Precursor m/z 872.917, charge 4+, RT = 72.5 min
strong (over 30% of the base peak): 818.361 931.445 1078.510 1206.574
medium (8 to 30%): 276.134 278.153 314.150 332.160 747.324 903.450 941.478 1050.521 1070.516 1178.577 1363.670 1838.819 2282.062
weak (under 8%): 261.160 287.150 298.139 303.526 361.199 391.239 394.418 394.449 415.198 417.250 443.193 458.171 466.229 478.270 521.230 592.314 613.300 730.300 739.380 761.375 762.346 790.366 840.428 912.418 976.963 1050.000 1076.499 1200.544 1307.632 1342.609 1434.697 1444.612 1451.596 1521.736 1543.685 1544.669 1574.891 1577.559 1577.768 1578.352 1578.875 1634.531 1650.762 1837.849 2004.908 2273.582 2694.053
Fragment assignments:
mz,ion
261.160,int(LF)
276.134,int(FQ)
278.153,y2
298.139,int(PEA)
314.150,int(PSF-H2O)
332.160,int(PSF)
361.199,b2
391.239,y3
458.171,int(C[Carbamidomethyl]PEA)
466.229,b7^2
478.270,y4
521.230,b3
592.314,y5
730.300,b5-NH3
739.380,y6
747.324,b5
761.375,y14^2
790.366,a6
818.361,b6
840.428,y7
903.450,a7
931.445,b7
941.478,y8
1050.000,y19^2
1050.521,a8
1070.516,y9
1078.510,b8
1178.577,a9
1206.574,b9
1363.670,y12
1434.697,y13
1521.736,y14
1650.762,y15
1838.819,y17
2282.062,b20
Interpretation: [Carbamidomethyl]-FRC[Carbamidomethyl]PEALFQPSFLGMESAGVHETTFNSIMK - 75%; something else - 25%
Observed mass: 3487.639 Da

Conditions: Source species: Schistosoma mansoni. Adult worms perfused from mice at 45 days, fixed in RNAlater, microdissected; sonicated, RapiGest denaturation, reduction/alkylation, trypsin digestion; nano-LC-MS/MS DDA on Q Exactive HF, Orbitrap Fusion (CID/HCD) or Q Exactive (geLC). The sample: material: esophageal fragment; time: adult, 45 days after mouse infection. The digest was prepared with trypsin.